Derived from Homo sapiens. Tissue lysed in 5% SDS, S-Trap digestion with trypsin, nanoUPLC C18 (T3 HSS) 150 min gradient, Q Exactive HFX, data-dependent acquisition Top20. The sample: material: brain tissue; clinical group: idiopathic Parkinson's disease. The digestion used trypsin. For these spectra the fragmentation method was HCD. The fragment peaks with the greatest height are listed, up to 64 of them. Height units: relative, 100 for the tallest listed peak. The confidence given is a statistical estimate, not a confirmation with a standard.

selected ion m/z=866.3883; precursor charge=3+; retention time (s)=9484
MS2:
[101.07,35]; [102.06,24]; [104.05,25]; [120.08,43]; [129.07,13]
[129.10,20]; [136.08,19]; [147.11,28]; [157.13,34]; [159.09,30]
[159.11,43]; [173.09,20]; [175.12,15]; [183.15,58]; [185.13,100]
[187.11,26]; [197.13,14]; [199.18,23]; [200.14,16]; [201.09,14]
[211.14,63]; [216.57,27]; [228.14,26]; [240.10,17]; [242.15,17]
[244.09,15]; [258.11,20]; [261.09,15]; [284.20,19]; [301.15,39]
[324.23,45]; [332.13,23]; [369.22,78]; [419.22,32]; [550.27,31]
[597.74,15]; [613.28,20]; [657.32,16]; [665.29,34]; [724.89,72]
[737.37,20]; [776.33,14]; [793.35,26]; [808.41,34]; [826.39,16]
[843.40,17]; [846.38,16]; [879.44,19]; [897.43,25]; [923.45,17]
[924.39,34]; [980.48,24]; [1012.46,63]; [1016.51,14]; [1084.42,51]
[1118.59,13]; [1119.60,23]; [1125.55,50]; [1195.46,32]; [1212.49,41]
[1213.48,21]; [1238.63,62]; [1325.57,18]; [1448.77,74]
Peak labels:
y9	1084.42
a2	159.11
y10	1212.49
b3	301.15
imm. Q	101.07
y6	665.29
y8	924.39
y4	419.22
y10-NH3	1195.46
y5	550.27
imm. W	159.09
y1	147.11
y7	793.35
b2	187.11
imm. M	104.05
imm. E	102.06
y1-H2O	129.10
y3-NH3++	173.09
y11	1325.57
b7	843.40
b6	657.32
y10-H2O++	597.74
y7-NH3	776.33
Ranked matches:
1) SVNLDQWTAEQIQC[Carbamidomethyl]MQDMGNTK (prob. 99%)
Elemental formula: C106H169N31O39S3
Calculated monoisotopic mass: 2596.1356 Da
Precursor error: +2.9 ppm
Explained intensity: 33%
Bond coverage: 13 of 21
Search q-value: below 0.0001
Source protein: Stromal membrane-associated protein 1 (SMAP1, Q8IYB5)
Location: 72-93
Observed mass: 2596.143 Da
Order taken from the database: S1-V2, L4-Q6, T8-Q11, G19-T21
Probable second peptide in the scan: AIVPILLDANVSTYDK (2+, m/z 866.48): b2 185.13, b3 284.20, y5 613.28, y8 897.43, y9 1012.46, y10 1125.55, y11 1238.63, y13 1448.77